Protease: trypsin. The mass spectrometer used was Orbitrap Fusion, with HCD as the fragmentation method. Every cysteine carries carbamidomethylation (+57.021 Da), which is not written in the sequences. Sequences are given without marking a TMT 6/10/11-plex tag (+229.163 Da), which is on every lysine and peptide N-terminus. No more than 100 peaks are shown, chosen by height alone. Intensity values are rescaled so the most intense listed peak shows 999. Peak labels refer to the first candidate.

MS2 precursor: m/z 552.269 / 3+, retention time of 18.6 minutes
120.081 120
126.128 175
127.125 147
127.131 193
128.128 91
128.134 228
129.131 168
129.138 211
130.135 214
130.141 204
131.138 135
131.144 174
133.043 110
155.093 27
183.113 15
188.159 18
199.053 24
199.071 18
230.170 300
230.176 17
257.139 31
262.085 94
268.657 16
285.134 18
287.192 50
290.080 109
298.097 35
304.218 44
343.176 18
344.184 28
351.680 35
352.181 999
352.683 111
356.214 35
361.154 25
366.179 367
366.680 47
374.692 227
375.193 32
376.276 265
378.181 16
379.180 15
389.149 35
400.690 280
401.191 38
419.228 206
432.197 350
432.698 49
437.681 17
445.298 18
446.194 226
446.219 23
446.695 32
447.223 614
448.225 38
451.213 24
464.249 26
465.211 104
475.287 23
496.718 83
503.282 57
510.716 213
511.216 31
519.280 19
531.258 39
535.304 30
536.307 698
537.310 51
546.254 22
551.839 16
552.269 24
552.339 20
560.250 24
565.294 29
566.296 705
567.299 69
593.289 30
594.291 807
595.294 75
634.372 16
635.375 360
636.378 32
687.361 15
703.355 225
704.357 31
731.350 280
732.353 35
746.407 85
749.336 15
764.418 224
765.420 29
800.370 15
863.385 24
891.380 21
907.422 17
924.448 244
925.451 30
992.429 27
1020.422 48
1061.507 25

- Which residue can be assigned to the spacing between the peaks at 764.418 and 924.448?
  Peak-to-peak difference 160.030; matches cysteine (C) with carbamidomethylation, residue mass 160.031.

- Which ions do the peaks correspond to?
  376.276: y_1+
536.307: y_2+
268.657: y_2++
635.375: y_3+
764.418: y_4+
924.448: y_5+
1061.507: y_6+
531.258: y_6++
287.192: b_1+
447.223: b_2+
594.291: b_3+
731.350: b_4+
366.179: b_4++
891.380: b_5+
446.194: b_5++
1020.422: b_6+
510.716: b_6++
560.250: b_7++
519.280: y_2-NH3+
746.407: y_4-H2O+
907.422: y_5-NH3+
419.228: a_2+
566.296: a_3+
703.355: a_4+
863.385: a_5+
992.429: a_6+
552.269: p+++
257.139: internal FH-CO
262.085: internal CE-CO
285.134: internal FH
290.080: internal CE
298.097: internal HC
389.149: internal CEV
120.081: Imm-F
133.043: Imm-C(cam)
230.170: cleaved tag
126.128: tag reporter
127.125: tag reporter
127.131: tag reporter
128.128: tag reporter
128.134: tag reporter
129.131: tag reporter
129.138: tag reporter
130.135: tag reporter
130.141: tag reporter
131.138: tag reporter
131.144: tag reporter
366.680: b_4++ isotope
446.695: b_5++ isotope
448.225: b_2+ isotope
511.216: b_6++ isotope
537.310: y_2+ isotope
567.299: a_3+ isotope
595.294: b_3+ isotope
636.378: y_3+ isotope
704.357: a_4+ isotope
732.353: b_4+ isotope
765.420: y_4+ isotope
925.451: y_5+ isotope

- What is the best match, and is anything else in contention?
  GCFHCEVCK, almost certain, 99%

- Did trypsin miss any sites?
  There are none.